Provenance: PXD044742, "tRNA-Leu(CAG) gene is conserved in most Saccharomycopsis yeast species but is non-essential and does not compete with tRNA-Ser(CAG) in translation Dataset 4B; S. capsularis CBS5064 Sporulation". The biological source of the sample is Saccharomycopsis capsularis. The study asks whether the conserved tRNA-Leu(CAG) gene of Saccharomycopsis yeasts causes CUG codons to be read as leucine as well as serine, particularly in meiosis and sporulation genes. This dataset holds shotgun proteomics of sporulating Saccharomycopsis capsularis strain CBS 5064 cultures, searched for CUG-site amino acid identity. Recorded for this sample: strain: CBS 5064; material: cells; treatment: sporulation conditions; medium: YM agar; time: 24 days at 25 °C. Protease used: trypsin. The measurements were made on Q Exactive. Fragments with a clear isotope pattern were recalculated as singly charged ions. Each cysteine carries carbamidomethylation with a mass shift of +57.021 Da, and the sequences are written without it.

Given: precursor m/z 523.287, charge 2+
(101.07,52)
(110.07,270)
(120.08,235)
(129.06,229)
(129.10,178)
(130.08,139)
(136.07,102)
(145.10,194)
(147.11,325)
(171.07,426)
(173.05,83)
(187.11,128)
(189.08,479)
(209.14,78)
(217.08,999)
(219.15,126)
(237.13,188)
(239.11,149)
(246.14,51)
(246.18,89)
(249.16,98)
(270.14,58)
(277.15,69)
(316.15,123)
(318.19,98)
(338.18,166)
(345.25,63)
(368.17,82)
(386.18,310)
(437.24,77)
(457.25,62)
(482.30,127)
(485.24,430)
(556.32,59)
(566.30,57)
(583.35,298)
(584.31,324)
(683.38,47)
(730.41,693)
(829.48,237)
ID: TDVFTHVVK [0.99]
Modifications: none
Chemical formula: C48H76N12O14
Monoisotopic mass: 1044.5604 Da
Intensity explained: 72%
Bond coverage: 7 of 8
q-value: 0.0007
Observed mass: 1044.559 Da
Marked peaks:
immonium H: 110.07
immonium F: 120.08
y1-H2O: 129.10
y1-NH3: 130.08
y1: 147.11
a2: 189.08
internal HV-CO: 209.14
b2: 217.08
internal HV: 237.13
internal TH: 239.11
y2: 246.18
b3: 316.15
internal THV: 338.18
y3: 345.25
internal FTH-H2O: 368.17
internal FTH: 386.18
internal THVV: 437.24
y4: 482.30
internal VFTH: 485.24
y5: 583.35
y6: 730.41
y7: 829.48